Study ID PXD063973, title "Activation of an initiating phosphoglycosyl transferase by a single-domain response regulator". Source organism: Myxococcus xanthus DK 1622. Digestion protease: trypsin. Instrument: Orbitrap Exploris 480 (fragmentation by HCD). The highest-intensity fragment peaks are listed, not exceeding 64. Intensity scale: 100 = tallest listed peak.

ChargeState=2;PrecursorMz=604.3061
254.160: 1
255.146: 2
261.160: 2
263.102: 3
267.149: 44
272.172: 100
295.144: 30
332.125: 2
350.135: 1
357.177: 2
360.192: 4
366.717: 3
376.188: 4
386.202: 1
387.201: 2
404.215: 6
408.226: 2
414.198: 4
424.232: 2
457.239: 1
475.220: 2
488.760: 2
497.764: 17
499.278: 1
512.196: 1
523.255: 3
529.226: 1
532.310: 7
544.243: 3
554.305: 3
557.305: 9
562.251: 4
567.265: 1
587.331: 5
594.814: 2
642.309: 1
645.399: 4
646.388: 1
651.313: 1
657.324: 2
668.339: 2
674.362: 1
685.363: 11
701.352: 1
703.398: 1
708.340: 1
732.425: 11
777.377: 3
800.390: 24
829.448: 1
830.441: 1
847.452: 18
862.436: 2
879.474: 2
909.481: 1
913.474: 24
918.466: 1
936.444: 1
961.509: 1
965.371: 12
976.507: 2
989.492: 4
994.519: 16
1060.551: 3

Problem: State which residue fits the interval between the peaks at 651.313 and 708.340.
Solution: The gap amounts to 57.027; the matching residue is glycine (G) at residue mass 57.021.

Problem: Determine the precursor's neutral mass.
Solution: 1206.598 Da, the result of (m/z minus 1.00728) times 2.

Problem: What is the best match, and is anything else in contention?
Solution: FFIDQGIDPR
Confidence in the match: 99%

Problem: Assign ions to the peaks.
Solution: y2-18 254.160, y2-17 255.146, internal FI 261.160, a2 267.149, y2 272.172, b2 295.144, internal IDQ 357.177, internal FID 376.188, y3 387.201, b3 408.226, internal IDQG 414.198, y8^2+ 457.239, b4 523.255, y5 557.305, b5 651.313, y6-17 668.339, y6 685.363, b6 708.340, y7 800.390, y8 913.474, b8 936.444, y9 1060.551

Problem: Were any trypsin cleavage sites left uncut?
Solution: None.

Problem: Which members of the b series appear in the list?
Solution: b2, b3, b4, b5, b6 and b8.